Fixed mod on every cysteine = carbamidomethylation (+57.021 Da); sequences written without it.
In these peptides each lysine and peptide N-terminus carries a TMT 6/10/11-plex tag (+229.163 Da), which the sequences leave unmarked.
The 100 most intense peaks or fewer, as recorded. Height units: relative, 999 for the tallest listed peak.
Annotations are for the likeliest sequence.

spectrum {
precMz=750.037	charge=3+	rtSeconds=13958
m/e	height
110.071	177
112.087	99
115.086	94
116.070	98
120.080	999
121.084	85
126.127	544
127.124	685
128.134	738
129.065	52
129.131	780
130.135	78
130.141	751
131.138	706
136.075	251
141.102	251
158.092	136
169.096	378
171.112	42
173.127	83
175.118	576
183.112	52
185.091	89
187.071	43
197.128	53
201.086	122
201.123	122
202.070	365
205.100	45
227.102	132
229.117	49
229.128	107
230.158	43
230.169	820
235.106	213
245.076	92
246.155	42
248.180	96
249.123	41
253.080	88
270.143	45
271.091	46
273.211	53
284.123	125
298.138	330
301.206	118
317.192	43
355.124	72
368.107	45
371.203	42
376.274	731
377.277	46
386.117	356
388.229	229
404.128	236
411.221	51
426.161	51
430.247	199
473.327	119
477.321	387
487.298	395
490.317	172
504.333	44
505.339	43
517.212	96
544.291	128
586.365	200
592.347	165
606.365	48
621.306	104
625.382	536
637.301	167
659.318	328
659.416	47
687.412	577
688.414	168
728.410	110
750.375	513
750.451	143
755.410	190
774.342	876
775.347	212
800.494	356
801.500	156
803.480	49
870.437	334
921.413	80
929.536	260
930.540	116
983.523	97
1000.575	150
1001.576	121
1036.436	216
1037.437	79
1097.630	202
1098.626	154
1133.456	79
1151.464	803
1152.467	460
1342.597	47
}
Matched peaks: y1 = 175.118, y2 = 246.155, y3 = 317.192, y4 = 388.229, y5 = 487.298, y6 = 586.365, y7 = 687.412, y8 = 800.494, y9 = 929.536, y10 = 1000.575, y11 = 1097.630, b1 = 301.206, b2 = 430.247, b4 = 544.291, b5 = 659.318, b6 = 774.342, b7 = 921.413, b8 = 1036.436, b9 = 1151.464, y1-NH3 = 158.092, y2-NH3 = 229.128, y4-NH3 = 371.203, b9-H2O = 1133.456, a1 = 273.211, internal-PA-CO = 141.102, internal-PA = 169.096, internal-VA = 171.112, internal-TV-CO = 173.127, internal-TV-H2O = 183.112, internal-EG = 187.071, internal-AE = 201.086, internal-TV = 201.123, internal-DPA = 284.123, internal-PAE = 298.138, internal-PAEL = 411.221, imm. R-NH3 = 112.087, imm. F = 120.080, cleaved tag = 230.169, reporter = 126.127, reporter = 127.124, reporter = 128.134, reporter = 129.131, reporter = 130.135, reporter = 130.141, reporter = 131.138, imm. F iso1 = 121.084, y7 iso1 = 688.414, b6 iso1 = 775.347, y8 iso1 = 801.500, y9 iso1 = 930.540, y10 iso1 = 1001.576, b8 iso1 = 1037.437, y11 iso1 = 1098.626, b9 iso1 = 1152.467
Proposed sequence: AEGGDDFDDPAELTVVAAAR (very strong)
PTMs: only the fixed ones
Formula: C93[13C]4H151N24[15N]O36
Species: Chlamydomonas reinhardtii

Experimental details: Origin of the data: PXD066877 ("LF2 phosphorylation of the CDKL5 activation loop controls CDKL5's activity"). The sample originates from Chlamydomonas reinhardtii. The study asks how the kinase CDKL5 (LF5) is activated by LF2 and how its loss changes cilia in Chlamydomonas. Purified flagella from wild type and lf5 mutant cells, along with CDKL5 mutant and rescued strains, were compared by TMT-labelled proteomics and phosphoproteomics. Each run holds a TMT mix of several strains. Experimental condition: method: TMT 6-plex, Q Exactive Plus. Digestion enzyme: trypsin. Fragment ions were generated by HCD.